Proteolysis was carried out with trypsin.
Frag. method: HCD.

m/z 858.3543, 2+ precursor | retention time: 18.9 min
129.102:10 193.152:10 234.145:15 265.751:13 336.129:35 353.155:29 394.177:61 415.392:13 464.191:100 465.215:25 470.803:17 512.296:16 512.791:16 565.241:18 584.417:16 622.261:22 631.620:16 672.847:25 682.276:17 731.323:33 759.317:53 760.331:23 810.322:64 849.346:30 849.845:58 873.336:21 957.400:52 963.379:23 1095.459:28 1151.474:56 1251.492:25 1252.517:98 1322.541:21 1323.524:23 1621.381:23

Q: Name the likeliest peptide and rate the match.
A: (-17.03)-QSHQTGHFGC(+57.02)QAC(+57.02)SK (confidence 99%)

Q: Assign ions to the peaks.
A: 464.19 = b(4)+, 1252.52 = y(11)+, 810.32 = y(7)+, 394.18 = y(3)+, 849.85 = precursor-NH3++, 1151.47 = y(10)+, 759.32 = b(7)+, 957.40 = y(8)+, 336.13 = b(3)+, 731.32 = a(7)+, 849.35 = precursor-H2O++, 353.16 = internal-SHQ, 465.22 = y(4)+, 1251.49 = b(11)+, 622.26 = b(6)+, 1322.54 = b(12)+, 565.24 = b(5)+, 682.28 = y(12)-NH3++, 234.15 = y(2)+, 129.10 = y(1)-H2O+